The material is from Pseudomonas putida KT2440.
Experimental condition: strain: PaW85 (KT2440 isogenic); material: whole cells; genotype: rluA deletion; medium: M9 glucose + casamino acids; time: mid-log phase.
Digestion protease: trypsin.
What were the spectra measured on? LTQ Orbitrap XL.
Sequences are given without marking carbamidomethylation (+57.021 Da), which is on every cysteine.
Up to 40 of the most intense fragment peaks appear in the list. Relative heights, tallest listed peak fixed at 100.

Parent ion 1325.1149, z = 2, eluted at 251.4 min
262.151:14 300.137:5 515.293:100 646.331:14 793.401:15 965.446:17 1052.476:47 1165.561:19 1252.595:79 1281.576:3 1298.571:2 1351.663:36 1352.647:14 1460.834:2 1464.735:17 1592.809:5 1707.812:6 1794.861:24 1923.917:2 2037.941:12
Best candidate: MSVFFNESDQLVSLSGDFMPGVSR
Match probability: 99%
Competing matches: none found
Mods: none; Calculated mass: 2648.2251 Da; Precursor error: -3.7 ppm; Matched intensity: 96%; Source protein: Outer membrane protein assembly factor BamE (bamE, Q88DT8); Organism: Pseudomonas putida; Stretches of unproven order: M1-F5, G16-D17, P20-V22, S23-R24
Peak identities: y(5)+ (515.293), y(12)+ (1252.595), y(10)+ (1052.476), y(13)+ (1351.663), y(17)+ (1794.861), y(11)+ (1165.561), y(9)+ (965.446), y(14)+ (1464.735), y(7)+ (793.401), y(2)+ (262.151), y(6)+ (646.331), y(19)+ (2037.941), y(16)+ (1707.812), b(3)-H2O+ (300.137), y(15)+ (1592.809), y(18)+ (1923.917), b(11)+ (1298.571)